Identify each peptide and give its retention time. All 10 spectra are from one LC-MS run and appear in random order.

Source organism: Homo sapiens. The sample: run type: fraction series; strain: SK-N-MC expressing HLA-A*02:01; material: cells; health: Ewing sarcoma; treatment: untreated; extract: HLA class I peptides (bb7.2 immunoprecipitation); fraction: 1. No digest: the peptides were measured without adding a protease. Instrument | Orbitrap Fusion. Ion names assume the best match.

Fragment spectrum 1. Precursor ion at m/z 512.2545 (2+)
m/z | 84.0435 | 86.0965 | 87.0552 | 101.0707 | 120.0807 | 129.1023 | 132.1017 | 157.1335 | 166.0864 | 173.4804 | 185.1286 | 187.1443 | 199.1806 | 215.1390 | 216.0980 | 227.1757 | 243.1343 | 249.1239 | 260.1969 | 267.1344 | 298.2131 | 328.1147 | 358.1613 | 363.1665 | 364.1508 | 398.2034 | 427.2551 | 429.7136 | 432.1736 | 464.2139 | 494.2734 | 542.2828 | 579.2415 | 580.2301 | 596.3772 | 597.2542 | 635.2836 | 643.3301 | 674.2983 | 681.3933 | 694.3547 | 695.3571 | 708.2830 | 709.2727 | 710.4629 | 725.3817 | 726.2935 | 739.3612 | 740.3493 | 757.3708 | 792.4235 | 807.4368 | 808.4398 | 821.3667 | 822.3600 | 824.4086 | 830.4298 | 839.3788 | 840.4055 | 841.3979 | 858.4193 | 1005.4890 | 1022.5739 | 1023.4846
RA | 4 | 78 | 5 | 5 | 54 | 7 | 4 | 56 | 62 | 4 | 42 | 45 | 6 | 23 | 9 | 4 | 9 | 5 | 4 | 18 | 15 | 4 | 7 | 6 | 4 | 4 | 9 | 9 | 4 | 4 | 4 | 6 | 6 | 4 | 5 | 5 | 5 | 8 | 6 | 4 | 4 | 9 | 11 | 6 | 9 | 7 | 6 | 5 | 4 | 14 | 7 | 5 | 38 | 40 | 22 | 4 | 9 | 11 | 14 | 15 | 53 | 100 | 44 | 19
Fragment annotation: y1 166.0864, y2 267.1344, y5 597.2542, y6 726.2935, y7 839.3788, b2 185.1286, b3 298.2131, b4 427.2551, b5 542.2828, b6 643.3301, b7 757.3708, b8 858.4193, y2-H2O 249.1239, y3-H2O 363.1665, y3-NH3 364.1508, y4-H2O 464.2139, y5-H2O 579.2415, y5-NH3 580.2301, y6-H2O 708.2830, y6-NH3 709.2727, y7-H2O 821.3667, y7-NH3 822.3600, b7-H2O 739.3612, b7-NH3 740.3493, b8-H2O 840.4055, b8-NH3 841.3979, a2 157.1335, a8 830.4298, int(LL-CO) 199.1806, int(LE-CO) 215.1390, int(TN) 216.0980, int(LL) 227.1757, int(LE) 243.1343, int(LED) 358.1613, int(DTNT) 432.1736, immonium E-H2O 84.0435, immonium L/I 86.0965, immonium N 87.0552, immonium F 120.0807
Best hit: ALLEDTNTF
Chance of being right: 99%
Also possible: none
tR = 76.2 min

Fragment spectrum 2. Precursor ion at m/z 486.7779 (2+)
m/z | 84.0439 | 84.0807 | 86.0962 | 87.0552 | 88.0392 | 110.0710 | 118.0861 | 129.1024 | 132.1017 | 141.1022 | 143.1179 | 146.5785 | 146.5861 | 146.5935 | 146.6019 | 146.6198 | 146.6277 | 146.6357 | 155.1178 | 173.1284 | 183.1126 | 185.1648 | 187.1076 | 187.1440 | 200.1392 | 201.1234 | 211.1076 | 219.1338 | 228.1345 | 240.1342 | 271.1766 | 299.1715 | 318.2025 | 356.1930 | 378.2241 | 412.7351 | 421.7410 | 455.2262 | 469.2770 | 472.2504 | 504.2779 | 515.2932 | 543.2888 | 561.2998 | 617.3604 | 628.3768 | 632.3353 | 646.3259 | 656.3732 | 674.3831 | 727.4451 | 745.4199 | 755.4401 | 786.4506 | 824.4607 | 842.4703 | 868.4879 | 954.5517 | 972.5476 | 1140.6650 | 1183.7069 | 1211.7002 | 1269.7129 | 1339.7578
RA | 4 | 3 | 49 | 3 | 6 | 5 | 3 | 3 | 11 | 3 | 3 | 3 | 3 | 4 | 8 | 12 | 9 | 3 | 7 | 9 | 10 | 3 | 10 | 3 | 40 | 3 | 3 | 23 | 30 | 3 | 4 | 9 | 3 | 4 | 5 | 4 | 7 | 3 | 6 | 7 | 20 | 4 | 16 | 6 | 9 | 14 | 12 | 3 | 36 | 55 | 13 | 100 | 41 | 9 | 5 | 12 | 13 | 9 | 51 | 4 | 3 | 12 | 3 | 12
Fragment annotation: y1 132.1017, y4 504.2779, y5 617.3604, y6 674.3831, y7 745.4199, b2 228.1345, b3 299.1715, b4 356.1930, b5 469.2770, y6-H2O 656.3732, b2-NH3 211.1076, a1 87.0552, a2 200.1392, a3 271.1766, parent 972.5476, int(IS-CO) 173.1284, int(IS-H2O) 183.1126, int(IS) 201.1234, immonium E-H2O 84.0439, immonium L/I 86.0962
Best hit: NLAGISERL
Chance of being right: 99%
Also possible: none
tR = 56.5 min

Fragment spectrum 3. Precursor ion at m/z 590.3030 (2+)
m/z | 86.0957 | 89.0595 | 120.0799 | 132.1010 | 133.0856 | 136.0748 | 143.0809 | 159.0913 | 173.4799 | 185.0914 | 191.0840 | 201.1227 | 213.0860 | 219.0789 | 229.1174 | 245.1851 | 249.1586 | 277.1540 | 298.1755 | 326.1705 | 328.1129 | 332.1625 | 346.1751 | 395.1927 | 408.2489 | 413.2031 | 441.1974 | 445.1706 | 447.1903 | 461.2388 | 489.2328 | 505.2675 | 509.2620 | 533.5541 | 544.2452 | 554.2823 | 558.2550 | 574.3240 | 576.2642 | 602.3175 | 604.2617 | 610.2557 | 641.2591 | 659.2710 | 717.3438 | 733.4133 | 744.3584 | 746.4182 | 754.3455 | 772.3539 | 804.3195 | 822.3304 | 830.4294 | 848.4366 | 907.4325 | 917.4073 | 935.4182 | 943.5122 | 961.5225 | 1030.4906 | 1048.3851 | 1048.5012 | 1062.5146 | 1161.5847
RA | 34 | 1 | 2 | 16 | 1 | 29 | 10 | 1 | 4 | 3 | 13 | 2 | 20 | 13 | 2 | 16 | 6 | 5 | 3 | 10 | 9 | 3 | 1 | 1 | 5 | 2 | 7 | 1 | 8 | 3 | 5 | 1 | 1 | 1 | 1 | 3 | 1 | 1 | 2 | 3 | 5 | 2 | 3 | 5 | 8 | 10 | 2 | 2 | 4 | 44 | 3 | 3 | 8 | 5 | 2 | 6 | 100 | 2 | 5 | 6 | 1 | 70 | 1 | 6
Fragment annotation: y1 132.1010, y2 245.1851, y3 408.2489, y6 733.4133, y7 848.4366, y8 961.5225, b2 219.0789, b3 332.1625, b4 447.1903, b5 544.2452, b6 659.2710, b7 772.3539, b8 935.4182, b9 1048.5012, y7-H2O 830.4294, y8-H2O 943.5122, b6-H2O 641.2591, b7-H2O 754.3455, b8-H2O 917.4073, b9-H2O 1030.4906, a2 191.0840, a7 744.3584, int(DP-CO) 185.0914, int(ID-CO) 201.1227, int(DP) 213.0860, int(ID) 229.1174, int(IY-CO) 249.1586, int(IY) 277.1540, int(IDP) 326.1705, int(DPD) 328.1129, int(IDPD) 441.1974, int(PDIY) 489.2328, int(DIYL) 505.2675, int(PDIYL) 602.3175, immonium L/I 86.0957, immonium Y 136.0748
Best hit: SMIDPDIYLL
Chance of being right: 99%
Also possible: none
tR = 110.4 min

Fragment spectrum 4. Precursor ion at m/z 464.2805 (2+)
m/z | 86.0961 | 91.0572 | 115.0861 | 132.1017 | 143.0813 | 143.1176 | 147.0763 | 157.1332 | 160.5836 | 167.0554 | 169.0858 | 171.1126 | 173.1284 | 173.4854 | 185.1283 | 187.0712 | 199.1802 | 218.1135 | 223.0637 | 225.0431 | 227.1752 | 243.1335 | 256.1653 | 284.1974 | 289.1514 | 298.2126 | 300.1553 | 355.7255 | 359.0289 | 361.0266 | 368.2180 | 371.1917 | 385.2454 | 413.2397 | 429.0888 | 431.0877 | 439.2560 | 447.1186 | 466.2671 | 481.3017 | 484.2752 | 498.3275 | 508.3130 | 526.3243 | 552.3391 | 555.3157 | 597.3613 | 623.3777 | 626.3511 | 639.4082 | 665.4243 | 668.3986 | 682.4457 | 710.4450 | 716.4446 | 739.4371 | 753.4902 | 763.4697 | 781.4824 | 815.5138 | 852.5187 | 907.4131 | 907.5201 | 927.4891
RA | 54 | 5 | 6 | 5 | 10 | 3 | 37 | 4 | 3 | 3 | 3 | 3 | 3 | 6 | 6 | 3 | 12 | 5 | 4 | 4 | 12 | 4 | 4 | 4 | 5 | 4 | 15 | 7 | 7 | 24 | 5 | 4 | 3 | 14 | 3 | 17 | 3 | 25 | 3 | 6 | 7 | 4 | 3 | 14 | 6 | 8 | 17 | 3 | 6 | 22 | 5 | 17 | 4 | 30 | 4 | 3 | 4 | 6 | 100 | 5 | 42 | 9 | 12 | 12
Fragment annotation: y2 147.0763, y3 218.1135, y4 289.1514, b2 227.1752, b3 284.1974, b4 413.2397, b5 526.3243, b6 639.4082, b7 710.4450, b8 781.4824, b9 852.5187, y7-H2O 626.3511, b5-H2O 508.3130, b8-H2O 763.4697, a2 199.1802, a4 385.2454, a5 498.3275, a7 682.4457, a8 753.4902, int(AA-CO) 115.0861, int(AA) 143.0813, int(LG-CO) 143.1176, int(LA-CO) 157.1332, int(LG) 171.1126, int(LA) 185.1283, int(GE) 187.0712, int(EL) 243.1335, int(LAA) 256.1653, int(LLA) 298.2126, int(LGE) 300.1553, immonium L/I 86.0961
Best hit: LLGELLAAAG
Chance of being right: 99%
Also possible: none
tR = 95.3 min

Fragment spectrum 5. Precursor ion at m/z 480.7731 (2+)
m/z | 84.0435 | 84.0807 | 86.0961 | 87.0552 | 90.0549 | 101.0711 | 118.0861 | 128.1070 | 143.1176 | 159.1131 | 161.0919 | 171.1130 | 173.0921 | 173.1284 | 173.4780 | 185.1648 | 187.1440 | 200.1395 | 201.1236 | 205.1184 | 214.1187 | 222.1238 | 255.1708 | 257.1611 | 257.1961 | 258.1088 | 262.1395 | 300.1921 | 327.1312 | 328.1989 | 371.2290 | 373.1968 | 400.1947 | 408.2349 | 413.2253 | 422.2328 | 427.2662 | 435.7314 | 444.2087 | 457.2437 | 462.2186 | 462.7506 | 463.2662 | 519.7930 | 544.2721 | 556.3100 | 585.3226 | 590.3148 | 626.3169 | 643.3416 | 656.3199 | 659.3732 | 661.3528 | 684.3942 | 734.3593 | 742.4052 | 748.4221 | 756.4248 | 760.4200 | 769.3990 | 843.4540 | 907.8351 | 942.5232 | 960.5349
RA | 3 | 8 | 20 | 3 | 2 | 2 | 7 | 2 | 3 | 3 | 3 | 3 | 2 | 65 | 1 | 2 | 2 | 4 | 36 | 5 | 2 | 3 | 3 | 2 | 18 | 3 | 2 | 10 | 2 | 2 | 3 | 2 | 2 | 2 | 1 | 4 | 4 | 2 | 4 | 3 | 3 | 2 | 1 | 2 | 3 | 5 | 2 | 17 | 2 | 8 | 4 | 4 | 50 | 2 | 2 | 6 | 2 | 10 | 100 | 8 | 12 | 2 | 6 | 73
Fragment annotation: y1 118.0861, y2 205.1184, y4 462.2186, y5 590.3148, y6 661.3528, y7 760.4200, b2 201.1236, b3 300.1921, b4 371.2290, b7 756.4248, b8 843.4540, b8++ 422.2328, y4-H2O 444.2087, y6-H2O 643.3416, y7-H2O 742.4052, b8-H2O++ 413.2253, a2 173.1284, parent 960.5349, int(VA-CO) 143.1176, int(VA) 171.1130, int(AK) 200.1395, int(KQ) 257.1611, int(QE) 258.1088, int(AKQ) 328.1989, int(VAKQ) 427.2662, int(AKQE) 457.2437, immonium E-H2O 84.0435, immonium K-NH3 84.0807, immonium L/I 86.0961, immonium Q 101.0711
Best hit: SLVAKQESV
Chance of being right: 99%
Also possible: none
tR = 31.3 min

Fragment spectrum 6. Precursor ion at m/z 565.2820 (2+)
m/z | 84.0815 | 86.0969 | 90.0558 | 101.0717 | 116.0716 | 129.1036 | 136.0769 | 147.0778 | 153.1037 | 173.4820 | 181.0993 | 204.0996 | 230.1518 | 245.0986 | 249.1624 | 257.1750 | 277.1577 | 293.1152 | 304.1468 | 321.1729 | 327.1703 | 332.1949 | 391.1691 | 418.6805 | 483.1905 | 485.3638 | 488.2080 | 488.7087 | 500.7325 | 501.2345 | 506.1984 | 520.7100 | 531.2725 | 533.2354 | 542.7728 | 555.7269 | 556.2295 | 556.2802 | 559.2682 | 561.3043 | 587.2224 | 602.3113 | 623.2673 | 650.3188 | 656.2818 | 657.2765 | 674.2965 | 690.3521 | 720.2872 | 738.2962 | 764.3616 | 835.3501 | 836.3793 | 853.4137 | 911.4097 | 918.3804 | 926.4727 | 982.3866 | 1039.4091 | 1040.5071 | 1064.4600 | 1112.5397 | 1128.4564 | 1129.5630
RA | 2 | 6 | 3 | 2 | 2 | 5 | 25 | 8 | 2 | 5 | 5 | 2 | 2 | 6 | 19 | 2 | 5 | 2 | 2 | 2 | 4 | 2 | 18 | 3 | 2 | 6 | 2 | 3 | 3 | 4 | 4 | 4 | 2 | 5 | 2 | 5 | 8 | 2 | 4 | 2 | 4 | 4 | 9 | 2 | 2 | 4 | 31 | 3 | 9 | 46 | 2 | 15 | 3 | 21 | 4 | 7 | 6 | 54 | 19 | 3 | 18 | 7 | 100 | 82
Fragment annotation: y1 90.0558, y2 204.0996, y3 332.1949, y5 561.3043, y6 690.3521, y7 853.4137, b2 277.1577, b7 926.4727, b8 1040.5071, y7-NH3 836.3793, a2 249.1624, parent-H2O++ 556.2802, parent 1129.5630, immonium K-NH3 84.0815, immonium L/I 86.0969, immonium Q 101.0717, immonium Y 136.0769
Best hit: YIYEQTKNA
Chance of being right: 99%
Also possible: none
tR = 30.5 min

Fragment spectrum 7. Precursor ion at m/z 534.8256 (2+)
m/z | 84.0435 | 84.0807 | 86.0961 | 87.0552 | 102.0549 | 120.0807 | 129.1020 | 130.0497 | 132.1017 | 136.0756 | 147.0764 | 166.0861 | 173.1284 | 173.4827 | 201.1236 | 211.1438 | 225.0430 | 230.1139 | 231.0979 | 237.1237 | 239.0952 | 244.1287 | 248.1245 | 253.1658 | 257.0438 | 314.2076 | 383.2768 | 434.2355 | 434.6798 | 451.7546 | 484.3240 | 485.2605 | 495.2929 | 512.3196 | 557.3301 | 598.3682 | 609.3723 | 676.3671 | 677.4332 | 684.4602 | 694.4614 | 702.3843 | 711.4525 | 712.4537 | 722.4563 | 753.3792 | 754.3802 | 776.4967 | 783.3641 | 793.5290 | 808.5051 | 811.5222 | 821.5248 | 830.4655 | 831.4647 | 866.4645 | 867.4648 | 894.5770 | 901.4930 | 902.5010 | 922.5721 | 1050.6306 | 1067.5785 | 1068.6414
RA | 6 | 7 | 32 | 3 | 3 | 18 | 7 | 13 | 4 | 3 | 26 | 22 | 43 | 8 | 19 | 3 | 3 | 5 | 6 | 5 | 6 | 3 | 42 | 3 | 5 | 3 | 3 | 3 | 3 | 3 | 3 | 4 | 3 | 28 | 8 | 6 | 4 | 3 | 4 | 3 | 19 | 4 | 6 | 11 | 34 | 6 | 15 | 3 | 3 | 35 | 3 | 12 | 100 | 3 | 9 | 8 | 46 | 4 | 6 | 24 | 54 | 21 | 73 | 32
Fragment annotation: y1 147.0764, y2 248.1245, y5 557.3301, b3 383.2768, b4 512.3196, b5 609.3723, b6 722.4563, b7 821.5248, b8 922.5721, y1-NH3 130.0497, y2-H2O 230.1139, y2-NH3 231.0979, b2-NH3 253.1658, b4-NH3 495.2929, a4 484.3240, a6 694.4614, a7 793.5290, a8 894.5770, parent 1068.6414, immonium E-H2O 84.0435, immonium L/I 86.0961, immonium E 102.0549
Best hit: RLLEPLVTQ
Chance of being right: 99%
Also possible: none
Probable co-eluting peptide: SLIDKTTAAF [z=2] - y1 166.0861, b2 201.1236, y2 237.1237, b3 314.2076, y7 753.3792, b8 830.4655, y8 866.4645
tR = 64.2 min

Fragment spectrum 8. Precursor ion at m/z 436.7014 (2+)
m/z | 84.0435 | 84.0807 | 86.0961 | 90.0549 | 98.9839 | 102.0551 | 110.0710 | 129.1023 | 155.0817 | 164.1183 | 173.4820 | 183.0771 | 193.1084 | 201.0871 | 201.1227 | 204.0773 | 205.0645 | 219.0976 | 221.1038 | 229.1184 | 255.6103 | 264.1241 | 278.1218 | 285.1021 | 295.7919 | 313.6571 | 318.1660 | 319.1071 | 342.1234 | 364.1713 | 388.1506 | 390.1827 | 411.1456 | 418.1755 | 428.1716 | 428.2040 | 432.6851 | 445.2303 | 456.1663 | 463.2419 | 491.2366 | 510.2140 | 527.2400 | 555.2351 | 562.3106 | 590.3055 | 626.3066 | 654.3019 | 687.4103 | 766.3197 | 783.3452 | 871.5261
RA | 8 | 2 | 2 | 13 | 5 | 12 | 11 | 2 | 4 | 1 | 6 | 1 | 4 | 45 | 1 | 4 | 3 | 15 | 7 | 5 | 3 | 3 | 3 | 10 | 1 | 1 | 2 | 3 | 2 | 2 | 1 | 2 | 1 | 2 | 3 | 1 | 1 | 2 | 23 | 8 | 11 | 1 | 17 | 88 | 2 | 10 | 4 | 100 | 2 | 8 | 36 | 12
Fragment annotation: y1 90.0549, y2 219.0976, y3 318.1660, b2 285.1021, b3 342.1234, b4 456.1663, b5 555.2351, b5++ 278.1218, b6 654.3019, b7 783.3452, y2-H2O 201.0871, b2-CH4SO 221.1038, b5-CH4SO 491.2366, b6-CH4SO 590.3055, b7-NH3 766.3197, a4 428.1716, a5 527.2400, a6 626.3066, int(VE-CO) 201.1227, int(M(+15.99)G) 205.0645, int(VE) 229.1184, int(M(+15.99)GN) 319.1071, int(M(+15.99)GNV) 418.1755, immonium E-H2O 84.0435, immonium E 102.0551, immonium H 110.0710
Best hit: HM(+15.99)GNVVEA
Chance of being right: 99%
Also possible: none
tR = 23.3 min

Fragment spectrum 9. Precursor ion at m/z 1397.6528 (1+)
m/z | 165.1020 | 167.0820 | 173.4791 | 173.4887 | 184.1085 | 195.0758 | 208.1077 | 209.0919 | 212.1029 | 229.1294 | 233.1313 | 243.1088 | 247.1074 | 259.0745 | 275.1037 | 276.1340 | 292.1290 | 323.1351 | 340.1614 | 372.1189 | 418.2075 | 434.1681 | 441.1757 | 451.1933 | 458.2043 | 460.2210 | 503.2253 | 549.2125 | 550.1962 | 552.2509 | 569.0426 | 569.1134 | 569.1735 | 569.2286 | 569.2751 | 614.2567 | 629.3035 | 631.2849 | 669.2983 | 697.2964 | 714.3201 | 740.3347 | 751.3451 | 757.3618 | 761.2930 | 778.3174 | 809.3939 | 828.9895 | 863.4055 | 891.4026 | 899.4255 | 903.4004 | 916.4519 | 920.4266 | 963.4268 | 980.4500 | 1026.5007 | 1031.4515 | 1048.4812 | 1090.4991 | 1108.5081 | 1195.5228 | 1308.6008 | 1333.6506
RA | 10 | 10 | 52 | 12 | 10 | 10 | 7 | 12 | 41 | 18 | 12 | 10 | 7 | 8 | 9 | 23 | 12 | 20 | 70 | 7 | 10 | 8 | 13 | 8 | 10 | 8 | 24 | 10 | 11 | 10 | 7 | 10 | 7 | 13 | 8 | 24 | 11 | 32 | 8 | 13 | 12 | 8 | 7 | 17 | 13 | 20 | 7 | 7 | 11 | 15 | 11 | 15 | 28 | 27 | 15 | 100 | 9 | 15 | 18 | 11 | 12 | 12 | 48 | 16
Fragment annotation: y8 980.4500, y9 1108.5081, b4 418.2075, b6 629.3035, b7 757.3618, b8 920.4266, b9 1048.4812, b10 1195.5228, b11 1308.6008, y4-H2O 460.2210, y8-CH4SO 916.4519, y8-NH3 963.4268, b7-NH3 740.3347, b8-NH3 903.4004, b9-NH3 1031.4515, parent-CH4SO 1333.6506, int(QPN) 340.1614, int(PNQY) 503.2253, int(YQM(+15.99)L) 552.2509, int(PNQYQ) 631.2849, int(PNQYQM(+15.99)) 778.3174
Best hit: AAFQPNQYQM(+15.99)LA
Chance of being right: 99%
Also possible: none
tR = 66.4 min

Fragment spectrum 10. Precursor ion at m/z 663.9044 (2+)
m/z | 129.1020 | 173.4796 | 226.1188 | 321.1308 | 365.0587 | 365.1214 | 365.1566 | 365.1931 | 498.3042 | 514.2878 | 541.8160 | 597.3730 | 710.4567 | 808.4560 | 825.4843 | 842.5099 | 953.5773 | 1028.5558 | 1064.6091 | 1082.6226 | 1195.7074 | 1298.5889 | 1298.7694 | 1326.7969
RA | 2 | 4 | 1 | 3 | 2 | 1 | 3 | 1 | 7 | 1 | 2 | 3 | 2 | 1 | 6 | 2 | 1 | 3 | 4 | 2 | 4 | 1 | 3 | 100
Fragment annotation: b4 498.3042, b5 597.3730, b6 710.4567, b7 825.4843, b8 953.5773, b9 1082.6226, b9++ 541.8160, b10 1195.7074, b7-NH3 808.4560, b9-H2O 1064.6091, parent 1326.7969
Best hit: RIIDVIDKELI
Chance of being right: 99%
Also possible: none
tR = 86.4 min